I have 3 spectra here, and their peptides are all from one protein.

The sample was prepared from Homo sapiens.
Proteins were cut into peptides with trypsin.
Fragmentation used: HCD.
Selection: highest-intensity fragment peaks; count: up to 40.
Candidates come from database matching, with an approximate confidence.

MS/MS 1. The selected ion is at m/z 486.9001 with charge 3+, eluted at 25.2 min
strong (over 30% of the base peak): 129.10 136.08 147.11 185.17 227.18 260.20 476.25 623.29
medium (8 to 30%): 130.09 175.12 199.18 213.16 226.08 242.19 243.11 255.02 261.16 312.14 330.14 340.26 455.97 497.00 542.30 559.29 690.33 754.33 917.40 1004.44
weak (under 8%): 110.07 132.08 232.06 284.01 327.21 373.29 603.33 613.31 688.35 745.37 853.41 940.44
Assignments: y1 (147.11); y2 (261.16); y4 (476.25); y5 (623.29); y6 (754.33); y7 (917.40); b2 (213.16); b3 (327.21); b5 (542.30); y1-18 (129.10); y1-17 (130.09); y5-64 (559.29); y6-64 (690.33); a2 (185.17); internal-NQS-18 (312.14); internal-NQS (330.14); Y immonium (136.08)
Rank 1: LVNQSYMM[+15.9949]SQNK (near certain)

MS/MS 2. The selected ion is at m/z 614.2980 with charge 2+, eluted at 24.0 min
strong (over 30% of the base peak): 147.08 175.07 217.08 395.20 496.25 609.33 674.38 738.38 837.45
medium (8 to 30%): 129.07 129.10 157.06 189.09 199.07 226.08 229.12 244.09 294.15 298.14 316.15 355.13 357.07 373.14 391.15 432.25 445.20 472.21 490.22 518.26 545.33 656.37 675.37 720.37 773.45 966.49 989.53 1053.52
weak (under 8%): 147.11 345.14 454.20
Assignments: y1 (147.11); y2 (294.15); y3 (395.20); y4 (496.25); y5 (609.33); y6 (738.38); y7 (837.45); y8 (966.49); y9 (1053.52); b2 (175.07); b4 (391.15); b5 (490.22); y1-18 (129.10); y4-64 (432.25); y5-64 (545.33); y6-64 (674.38); y6-18 (720.37); y7-64 (773.45); y9-64 (989.53); y9-18^2 (518.26); b2-18 (157.06); b3-18 (244.09); b4-18 (373.14); b5-18 (472.21); a2 (147.08); internal-SE-28 (189.09); internal-SE-18 (199.07); internal-SE (217.08); internal-EV (229.12); internal-SEV-18 (298.14); internal-SEV (316.15); internal-SEVE (445.20)
Rank 1: SSSEVEITTM[+15.9949]K (near certain)

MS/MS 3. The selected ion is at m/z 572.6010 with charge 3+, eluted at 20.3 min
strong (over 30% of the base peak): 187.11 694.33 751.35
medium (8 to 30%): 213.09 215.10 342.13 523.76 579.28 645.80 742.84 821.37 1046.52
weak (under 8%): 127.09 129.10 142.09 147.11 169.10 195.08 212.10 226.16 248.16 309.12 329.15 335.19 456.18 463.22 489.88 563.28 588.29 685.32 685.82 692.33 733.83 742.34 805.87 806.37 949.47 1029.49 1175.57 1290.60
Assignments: y1 (147.11); y2 (248.16); y3 (335.19); y5 (563.28); y6 (692.33); y7 (821.37); y8 (949.47); y9 (1046.52); y9^2 (523.76); y10 (1175.57); y10^2 (588.29); y11 (1290.60); y11^2 (645.80); y12^2 (694.33); y12^3 (463.22); y13^2 (751.35); b2 (215.10); b3 (329.15); y1-18 (129.10); y9-17 (1029.49); y10-18^2 (579.28); y12-18^2 (685.32); y12-17^2 (685.82); y13-18^2 (742.34); y13-17^2 (742.84); a2 (187.11); internal-NP (212.10); internal-PD (213.09); internal-PK (226.16); internal-PDE (342.13); internal-NPDE (456.18)
Rank 1: DVNPDEPKEENNSTK (near certain)

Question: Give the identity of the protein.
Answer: Zinc finger B-box domain-containing protein 1 (ZBBX, A8MT70).

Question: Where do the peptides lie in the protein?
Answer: LVNQSYMMSQNK (75-86), DVNPDEPKEENNSTK (195-209), SSSEVEITTMK (226-236).

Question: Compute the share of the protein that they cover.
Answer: 5% coverage, from 38 of 800 residues.